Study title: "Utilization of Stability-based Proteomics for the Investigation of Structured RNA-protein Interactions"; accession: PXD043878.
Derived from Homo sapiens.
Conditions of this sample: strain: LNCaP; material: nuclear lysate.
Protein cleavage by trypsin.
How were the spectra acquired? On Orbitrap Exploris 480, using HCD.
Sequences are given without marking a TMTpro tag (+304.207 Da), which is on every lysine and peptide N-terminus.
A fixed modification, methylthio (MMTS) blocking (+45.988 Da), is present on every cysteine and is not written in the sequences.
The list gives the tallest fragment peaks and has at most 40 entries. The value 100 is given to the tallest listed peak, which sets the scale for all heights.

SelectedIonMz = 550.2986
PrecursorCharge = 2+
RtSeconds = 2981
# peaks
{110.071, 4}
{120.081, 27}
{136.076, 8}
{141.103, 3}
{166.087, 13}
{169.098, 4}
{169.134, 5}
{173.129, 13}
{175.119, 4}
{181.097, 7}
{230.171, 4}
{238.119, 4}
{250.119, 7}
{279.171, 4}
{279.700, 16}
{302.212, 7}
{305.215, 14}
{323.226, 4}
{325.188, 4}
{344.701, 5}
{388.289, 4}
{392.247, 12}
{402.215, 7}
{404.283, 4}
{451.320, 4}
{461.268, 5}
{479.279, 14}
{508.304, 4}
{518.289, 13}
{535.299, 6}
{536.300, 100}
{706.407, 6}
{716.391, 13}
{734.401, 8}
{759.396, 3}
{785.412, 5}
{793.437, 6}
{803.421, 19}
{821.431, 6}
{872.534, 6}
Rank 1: SSGPTSLF
Confidence: high
Alternative assignments: n/a
Molecular formula: C43[13C]7H79N9[15N]2O16 | Precursor error: -5.0 ppm | Intensity explained: 66% | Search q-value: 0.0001 | Protein: Heterogeneous nuclear ribonucleoprotein U (HNRNPU, Q00839) | Protein positions: 187-194 | Neutral mass: 1098.583 Da | Cleavage: one end was not made by the enzyme | Order not shown by the fragments: P4-T5
Peak identities: 120.081 is imm F, 166.087 is y1, 279.171 is y2, 305.215 is intact tag, 392.247 is b1, 461.268 is b2-H2O, 479.279 is b2, 508.304 is a3, 518.289 is b3-H2O, 536.300 is b3, 706.407 is a5, 716.391 is b5-H2O, 734.401 is b5, 793.437 is a6, 803.421 is b6-H2O, 821.431 is b6